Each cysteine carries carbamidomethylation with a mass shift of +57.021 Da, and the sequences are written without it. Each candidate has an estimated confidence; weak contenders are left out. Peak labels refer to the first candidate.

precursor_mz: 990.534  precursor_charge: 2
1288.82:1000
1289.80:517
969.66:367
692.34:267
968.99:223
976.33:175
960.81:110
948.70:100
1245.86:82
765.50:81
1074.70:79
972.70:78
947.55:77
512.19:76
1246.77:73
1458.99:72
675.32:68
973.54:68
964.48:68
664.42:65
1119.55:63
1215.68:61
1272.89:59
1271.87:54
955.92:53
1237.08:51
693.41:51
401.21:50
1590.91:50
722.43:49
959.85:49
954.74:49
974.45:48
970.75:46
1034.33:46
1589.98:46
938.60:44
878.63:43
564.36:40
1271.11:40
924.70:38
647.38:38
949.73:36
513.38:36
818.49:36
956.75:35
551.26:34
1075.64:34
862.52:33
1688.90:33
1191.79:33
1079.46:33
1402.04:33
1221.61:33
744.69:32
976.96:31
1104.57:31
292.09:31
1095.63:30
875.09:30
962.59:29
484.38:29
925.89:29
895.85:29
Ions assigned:
  765.50 y6+
  878.63 y7+
  1104.57 y9+
  1191.79 y10+
  1288.82 y11+
  1402.04 y12+
  1458.99 y13+
  1589.98 y14+
  1688.90 y15+
  292.09 b2+
  692.34 b6+
  1215.68 b11+
  1271.87 y11-NH3+
  675.32 b6-NH3+
  972.70 b9-NH3+
  551.26 a5+
  664.42 a6+
  1074.70 a10+
  693.41 b6+ iso1
  1289.80 y11+ iso1
  1590.91 y14+ iso1
ID: YQVMGIPSLLIFKNGEK[+43.0058] (prob. 70%); YQVMGIPSLLIFK[+43.0058]NGEK (prob. 10%)
The peaks do not settle the modification site.
Species: Bacillus subtilis

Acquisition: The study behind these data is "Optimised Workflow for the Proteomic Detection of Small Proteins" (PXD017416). Sample origin: Bacillus subtilis subsp. subtilis str. 168. Recorded for this sample: strain: 168 trp+; material: cells; extract: Lys-C digest; method: LTQ Orbitrap Elite, CID. Fragmentation type: CID. Fragments were measured at unit resolution, so match them within 0.5 m/z.